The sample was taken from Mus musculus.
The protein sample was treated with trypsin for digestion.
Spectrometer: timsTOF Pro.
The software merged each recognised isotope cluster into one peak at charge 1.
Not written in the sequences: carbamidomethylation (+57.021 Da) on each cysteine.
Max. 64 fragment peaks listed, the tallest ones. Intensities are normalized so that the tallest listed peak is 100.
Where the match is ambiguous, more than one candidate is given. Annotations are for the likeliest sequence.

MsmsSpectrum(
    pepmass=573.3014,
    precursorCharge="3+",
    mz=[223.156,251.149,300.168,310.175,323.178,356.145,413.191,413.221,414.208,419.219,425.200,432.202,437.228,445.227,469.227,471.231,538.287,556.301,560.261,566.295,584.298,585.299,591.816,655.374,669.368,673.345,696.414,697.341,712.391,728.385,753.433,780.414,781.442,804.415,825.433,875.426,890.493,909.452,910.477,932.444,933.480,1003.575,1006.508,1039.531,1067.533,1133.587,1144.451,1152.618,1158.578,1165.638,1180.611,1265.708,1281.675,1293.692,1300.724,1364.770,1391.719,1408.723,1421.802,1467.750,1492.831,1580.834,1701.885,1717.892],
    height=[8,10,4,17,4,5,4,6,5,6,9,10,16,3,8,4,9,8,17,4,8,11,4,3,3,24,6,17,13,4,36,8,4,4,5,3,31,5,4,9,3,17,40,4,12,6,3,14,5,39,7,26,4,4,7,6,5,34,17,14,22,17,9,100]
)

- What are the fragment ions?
  310.175 y2 +YK, 425.200 y3 +D, 538.287 y4 +I, 780.414 y6 +EL, 909.452 y7 +E, 1006.508 y8 +P, 1281.675 y10 +FK, 1467.750 y11 +W, 1580.834 y12 +L, 251.149 b2 +HL, 437.228 b3 +W, 584.298 b4 +F, 712.391 b5 +K, 1067.533 b8 +PEE, 1180.611 b9 +L, 1293.692 b10 +I, 1408.723 b11 +D, 419.219 b3-H2O, 223.156 a2, 556.301 a4, 1039.531 a8, 1152.618 a9, 1265.708 a10, 1717.892 p, 356.145 int PEE, 469.227 int PEEL, 697.341 int PEELID

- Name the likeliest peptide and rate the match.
  HLWFKPEELIDYK
P(correct): 99%

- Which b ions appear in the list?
  b2, b3, b4, b5, b8, b9, b10 and b11.

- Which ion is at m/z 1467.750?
  m/z: 1467.750 | Ion: y11 | Description: the last 11 residues (WFKPEELIDYK), charge 1+

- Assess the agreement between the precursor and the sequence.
  By calculation the m/z is 573.3031, which means an error of -3.0 ppm.